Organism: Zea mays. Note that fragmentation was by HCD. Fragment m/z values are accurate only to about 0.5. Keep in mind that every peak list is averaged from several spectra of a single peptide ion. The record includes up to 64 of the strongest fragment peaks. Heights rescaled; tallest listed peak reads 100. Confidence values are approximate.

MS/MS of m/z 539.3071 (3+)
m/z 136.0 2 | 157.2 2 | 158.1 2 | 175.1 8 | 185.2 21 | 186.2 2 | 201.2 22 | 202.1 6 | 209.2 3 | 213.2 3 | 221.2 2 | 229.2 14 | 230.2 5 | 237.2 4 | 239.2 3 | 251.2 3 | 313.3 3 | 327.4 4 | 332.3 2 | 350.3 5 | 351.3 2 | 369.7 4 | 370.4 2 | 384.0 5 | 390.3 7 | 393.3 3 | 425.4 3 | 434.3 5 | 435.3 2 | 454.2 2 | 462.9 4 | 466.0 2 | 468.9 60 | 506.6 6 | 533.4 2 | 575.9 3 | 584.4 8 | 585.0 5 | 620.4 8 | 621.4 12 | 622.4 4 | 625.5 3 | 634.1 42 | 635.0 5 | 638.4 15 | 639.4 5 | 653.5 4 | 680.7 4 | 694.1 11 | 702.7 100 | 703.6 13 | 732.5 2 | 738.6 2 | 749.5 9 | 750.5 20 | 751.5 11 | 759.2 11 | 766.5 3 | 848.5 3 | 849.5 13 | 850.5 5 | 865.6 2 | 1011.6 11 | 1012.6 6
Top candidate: VIHVRPYITFTNR 99%
Modifications: none; Molecular formula: C75H118N22O18; Calculated monoisotopic mass: 1614.8994 Da; Explained intensity: 59%; Bond coverage: 9 of 12
Explained peaks: 175.1 [y(1)]; 390.3 [y(3)]; 638.4 [y(5)]; 1011.6 [y(8)]; 584.4 [y(9)²⁺]; 634.1 [y(10)²⁺]; 702.7 [y(11)²⁺]; 468.9 [y(11)³⁺]; 759.2 [y(12)²⁺]; 213.2 [b(2)]; 350.3 [b(3)]; 865.6 [b(7)]; 157.2 [y(1)-H2O]; 620.4 [y(5)-H2O]; 621.4 [y(5)-NH3]; 332.3 [b(3)-H2O]; 848.5 [b(7)-NH3]; 185.2 [a(2)]; 622.4 [y(5)-NH3 isotope]; 639.4 [y(5) isotope]; 1012.6 [y(8) isotope]